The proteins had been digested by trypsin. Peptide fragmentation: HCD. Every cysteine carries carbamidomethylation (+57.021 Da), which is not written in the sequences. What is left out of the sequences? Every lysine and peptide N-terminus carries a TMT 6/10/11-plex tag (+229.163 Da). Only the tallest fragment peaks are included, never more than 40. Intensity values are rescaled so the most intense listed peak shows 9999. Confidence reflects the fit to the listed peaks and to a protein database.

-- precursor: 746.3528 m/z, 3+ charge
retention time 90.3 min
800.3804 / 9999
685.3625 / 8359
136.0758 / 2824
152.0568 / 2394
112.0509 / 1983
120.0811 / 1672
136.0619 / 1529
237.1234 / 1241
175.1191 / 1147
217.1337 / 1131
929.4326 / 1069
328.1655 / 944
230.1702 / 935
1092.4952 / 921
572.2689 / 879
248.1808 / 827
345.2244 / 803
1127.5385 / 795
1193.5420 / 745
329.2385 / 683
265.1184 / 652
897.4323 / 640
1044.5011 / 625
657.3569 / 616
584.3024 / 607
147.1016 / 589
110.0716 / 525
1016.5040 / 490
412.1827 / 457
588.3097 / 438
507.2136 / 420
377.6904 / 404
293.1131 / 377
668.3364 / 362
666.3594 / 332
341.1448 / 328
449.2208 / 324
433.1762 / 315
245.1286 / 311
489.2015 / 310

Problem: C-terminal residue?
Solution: It is arginine (R).

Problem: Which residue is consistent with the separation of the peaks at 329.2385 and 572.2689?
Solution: That is a gap of 243.0304, so it matches tyrosine (Y) with phosphorylation (residue mass 243.0297).

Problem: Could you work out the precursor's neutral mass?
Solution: By the relation M = (m/z − 1.00728) × 3, M is 2236.037 Da.

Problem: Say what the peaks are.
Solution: {"y1": 175.1191, "y3": 345.2244, "y5": 588.3097, "y8": 929.4326, "y9": 1092.4952, "y10": 1193.5420, "b1": 329.2385, "b2": 572.2689, "b4": 800.3804, "b5": 897.4323, "b6": 1044.5011, "y6-NH3": 668.3364, "b7-H2O": 1127.5385, "a3": 657.3569, "a6": 1016.5040, "int PF-CO": 217.1337, "int TY-CO": 237.1234, "int PF": 245.1286, "int TY": 265.1184, "int YE": 293.1131, "int PNE": 341.1448, "int PNEA": 412.1827, "F immonium": 120.0811, "Y immonium": 136.0758, "tag ion": 230.1702}

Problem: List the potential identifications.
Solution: VY[Phospho]IDPFTYEDPNEAVR
Assignment confidence: firm, 98%

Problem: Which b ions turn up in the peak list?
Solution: b1, b2, b4, b5 and b6.

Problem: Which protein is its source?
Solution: Ephrin type-B receptor 3 (EPHB3, P54753), residues 607 to 622; number of other genes with the same peptide: 1.